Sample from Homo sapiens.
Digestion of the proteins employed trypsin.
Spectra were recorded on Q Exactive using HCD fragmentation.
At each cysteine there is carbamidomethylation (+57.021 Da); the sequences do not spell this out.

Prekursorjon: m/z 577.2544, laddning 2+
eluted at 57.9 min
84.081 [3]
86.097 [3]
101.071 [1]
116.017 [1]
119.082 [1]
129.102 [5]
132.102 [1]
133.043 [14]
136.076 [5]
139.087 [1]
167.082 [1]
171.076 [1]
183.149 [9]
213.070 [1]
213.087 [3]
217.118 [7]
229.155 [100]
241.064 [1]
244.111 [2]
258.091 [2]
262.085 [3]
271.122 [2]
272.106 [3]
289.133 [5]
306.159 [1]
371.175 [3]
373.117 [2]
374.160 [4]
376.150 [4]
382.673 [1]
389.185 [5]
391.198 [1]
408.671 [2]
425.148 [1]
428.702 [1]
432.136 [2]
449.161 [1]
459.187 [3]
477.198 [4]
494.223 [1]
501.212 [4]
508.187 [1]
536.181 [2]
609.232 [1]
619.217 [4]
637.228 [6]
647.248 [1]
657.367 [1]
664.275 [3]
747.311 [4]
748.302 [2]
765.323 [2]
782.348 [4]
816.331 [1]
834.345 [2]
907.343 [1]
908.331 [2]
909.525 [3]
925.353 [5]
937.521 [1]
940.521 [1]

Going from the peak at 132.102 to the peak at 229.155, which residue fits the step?
Gap: 97.053 | Match: proline (P) | Residue mass: 97.053

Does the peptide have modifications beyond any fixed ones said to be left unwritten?
None to report.

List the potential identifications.
KCPDYTCPI, confident, 99%

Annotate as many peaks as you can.
132.10: y1 | 229.16: y2 | 389.19: y3 | 289.13: b2 | 501.21: b4 | 664.28: b5 | 765.32: b6 | 925.35: b7 | 371.18: y3-H2O | 271.12: b2-H2O | 272.11: b2-NH3 | 647.25: b5-NH3 | 747.31: b6-H2O | 748.30: b6-NH3 | 374.16: b6-H2O++ | 907.34: b7-H2O | 908.33: b7-NH3 | 213.09: internal-PD | 258.09: internal-CP | 262.09: internal-TC | 373.12: internal-CPD | 376.15: internal-PDY | 425.15: internal-YTC | 477.20: internal-PDYT | 536.18: internal-CPDY | 637.23: internal-PDYTC | 84.08: immonium K-NH3 | 86.10: immonium L/I | 133.04: immonium C(cam) | 136.08: immonium Y

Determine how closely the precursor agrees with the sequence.
The calculated value is m/z 577.2545, and the resulting error is -0.1 ppm.

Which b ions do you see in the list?
b2, b4, b5, b6 and b7.